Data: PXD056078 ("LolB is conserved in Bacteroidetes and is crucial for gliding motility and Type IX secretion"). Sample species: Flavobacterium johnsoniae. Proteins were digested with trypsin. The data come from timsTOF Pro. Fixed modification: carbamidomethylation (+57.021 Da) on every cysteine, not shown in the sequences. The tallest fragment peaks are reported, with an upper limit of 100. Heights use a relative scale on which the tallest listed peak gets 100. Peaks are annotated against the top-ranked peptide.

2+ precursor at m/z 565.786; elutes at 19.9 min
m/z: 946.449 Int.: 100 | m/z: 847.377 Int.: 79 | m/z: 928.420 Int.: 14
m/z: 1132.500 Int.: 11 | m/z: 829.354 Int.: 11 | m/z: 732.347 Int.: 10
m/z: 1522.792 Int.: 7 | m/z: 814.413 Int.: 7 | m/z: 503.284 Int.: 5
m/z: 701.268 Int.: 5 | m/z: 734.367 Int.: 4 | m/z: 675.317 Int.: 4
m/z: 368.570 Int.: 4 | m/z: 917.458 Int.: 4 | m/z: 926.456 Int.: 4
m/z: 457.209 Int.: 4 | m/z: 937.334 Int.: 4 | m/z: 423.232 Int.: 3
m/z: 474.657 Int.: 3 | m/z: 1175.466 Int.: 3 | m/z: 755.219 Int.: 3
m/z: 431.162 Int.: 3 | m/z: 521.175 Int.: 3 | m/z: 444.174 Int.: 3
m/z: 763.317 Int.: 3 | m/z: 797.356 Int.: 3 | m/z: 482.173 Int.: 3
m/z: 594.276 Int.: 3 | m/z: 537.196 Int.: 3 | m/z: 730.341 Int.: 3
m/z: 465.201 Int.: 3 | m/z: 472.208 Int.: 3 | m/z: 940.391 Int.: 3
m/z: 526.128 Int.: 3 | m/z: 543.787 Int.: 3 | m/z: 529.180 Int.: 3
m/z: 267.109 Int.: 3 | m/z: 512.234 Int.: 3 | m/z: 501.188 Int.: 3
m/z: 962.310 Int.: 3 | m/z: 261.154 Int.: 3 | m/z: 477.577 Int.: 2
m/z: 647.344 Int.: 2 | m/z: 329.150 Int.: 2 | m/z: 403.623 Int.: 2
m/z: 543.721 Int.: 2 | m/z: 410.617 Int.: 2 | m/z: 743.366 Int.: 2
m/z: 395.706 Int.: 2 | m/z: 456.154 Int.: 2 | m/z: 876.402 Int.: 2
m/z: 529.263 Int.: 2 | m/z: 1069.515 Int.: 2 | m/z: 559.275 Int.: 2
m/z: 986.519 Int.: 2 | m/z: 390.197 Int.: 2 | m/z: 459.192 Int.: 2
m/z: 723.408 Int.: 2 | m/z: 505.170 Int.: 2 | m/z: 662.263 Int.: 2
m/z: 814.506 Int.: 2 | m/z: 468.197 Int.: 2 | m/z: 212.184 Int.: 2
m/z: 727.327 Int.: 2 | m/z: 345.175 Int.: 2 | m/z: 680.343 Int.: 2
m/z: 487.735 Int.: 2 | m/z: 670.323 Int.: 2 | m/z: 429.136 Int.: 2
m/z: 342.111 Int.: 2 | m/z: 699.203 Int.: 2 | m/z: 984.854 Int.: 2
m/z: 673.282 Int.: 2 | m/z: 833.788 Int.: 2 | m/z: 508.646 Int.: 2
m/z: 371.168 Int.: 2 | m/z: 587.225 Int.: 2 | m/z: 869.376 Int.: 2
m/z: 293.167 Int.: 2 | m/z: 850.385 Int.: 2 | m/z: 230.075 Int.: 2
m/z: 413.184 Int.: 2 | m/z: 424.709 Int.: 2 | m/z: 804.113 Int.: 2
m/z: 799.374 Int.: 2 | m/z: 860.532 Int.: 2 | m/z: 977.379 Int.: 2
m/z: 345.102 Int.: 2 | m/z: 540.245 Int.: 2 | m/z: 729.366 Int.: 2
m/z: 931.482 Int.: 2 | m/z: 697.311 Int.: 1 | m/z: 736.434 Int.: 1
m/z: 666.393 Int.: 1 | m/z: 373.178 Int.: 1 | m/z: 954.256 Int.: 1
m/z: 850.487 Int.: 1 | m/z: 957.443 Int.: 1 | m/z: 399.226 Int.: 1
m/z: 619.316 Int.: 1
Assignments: 261.154 y2 +NK | 390.197 y3 +E | 503.284 y4 +I | 732.347 y7 +GGD | 847.377 y8 +N(+0.98) | 946.449 y9 +V | 399.226 b4 | 373.178 y3-17 | 829.354 y8-18 | 928.420 y9-18 | 230.075 internal-N(+0.98)GG | 345.102 internal-N(+0.98)GGD
Proposed sequence: AIVN(+0.98)GGDIENK
Estimated confidence: 0.99
Formula: C47H79N13O19 | Calculated monoisotopic mass: 1129.5615 Da | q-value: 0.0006 | Protein: SusC-like TonB-dependent receptor (Fjoh_2043, A5FI95) | Protein's organism: Flavobacterium johnsoniae | Measured neutral mass: 1129.557 Da